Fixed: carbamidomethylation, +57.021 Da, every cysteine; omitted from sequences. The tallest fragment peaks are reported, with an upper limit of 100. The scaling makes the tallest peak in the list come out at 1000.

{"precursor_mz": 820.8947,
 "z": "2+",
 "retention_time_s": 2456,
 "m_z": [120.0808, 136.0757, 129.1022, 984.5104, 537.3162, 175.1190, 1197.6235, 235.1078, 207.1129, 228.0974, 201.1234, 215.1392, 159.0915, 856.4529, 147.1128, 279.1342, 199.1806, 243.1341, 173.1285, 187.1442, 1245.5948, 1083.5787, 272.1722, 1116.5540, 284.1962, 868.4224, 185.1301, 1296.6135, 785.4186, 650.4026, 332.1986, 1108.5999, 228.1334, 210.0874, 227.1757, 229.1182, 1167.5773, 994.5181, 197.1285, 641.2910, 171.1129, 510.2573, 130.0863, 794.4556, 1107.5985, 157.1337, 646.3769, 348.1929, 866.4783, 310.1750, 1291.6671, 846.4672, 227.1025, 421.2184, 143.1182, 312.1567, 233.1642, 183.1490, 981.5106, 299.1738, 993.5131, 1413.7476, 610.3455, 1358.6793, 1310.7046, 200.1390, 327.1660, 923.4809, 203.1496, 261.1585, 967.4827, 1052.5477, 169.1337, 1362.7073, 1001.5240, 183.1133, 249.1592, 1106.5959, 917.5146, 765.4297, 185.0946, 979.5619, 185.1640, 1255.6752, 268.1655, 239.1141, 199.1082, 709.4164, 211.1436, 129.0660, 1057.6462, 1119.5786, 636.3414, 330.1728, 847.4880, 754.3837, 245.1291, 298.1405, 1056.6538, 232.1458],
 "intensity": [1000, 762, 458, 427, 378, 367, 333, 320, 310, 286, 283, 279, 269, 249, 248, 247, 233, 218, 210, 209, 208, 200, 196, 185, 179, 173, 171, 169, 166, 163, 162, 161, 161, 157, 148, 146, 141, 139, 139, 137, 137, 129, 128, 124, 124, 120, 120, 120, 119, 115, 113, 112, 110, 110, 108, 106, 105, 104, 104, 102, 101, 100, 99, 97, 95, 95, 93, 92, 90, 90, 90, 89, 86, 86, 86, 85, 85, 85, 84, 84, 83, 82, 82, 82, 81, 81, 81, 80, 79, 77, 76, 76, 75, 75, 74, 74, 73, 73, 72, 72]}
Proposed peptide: GSTVEDALNIMAEYK [0.99]
Modifications: none
Formula: C70H113N17O26S
Theoretical neutral mass: 1639.7763 Da
Error: -0.9 ppm
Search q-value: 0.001
Identified fragments: y(1)-18 (129.1022), y(1)-17 (130.0863), imm. Y (136.0757), y(1) (147.1128), b(3)-18 (228.0974), y(2) (310.1750), b(4)-18 (327.1660), y(4) (510.2573), y(5) (641.2910), y(6) (754.3837), y(7) (868.4224), y(8) (981.5106), y(9) (1052.5477), y(10) (1167.5773), y(11) (1296.6135)

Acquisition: The protease here was trypsin. MS instrument: Q Exactive HF | fragmentation: HCD.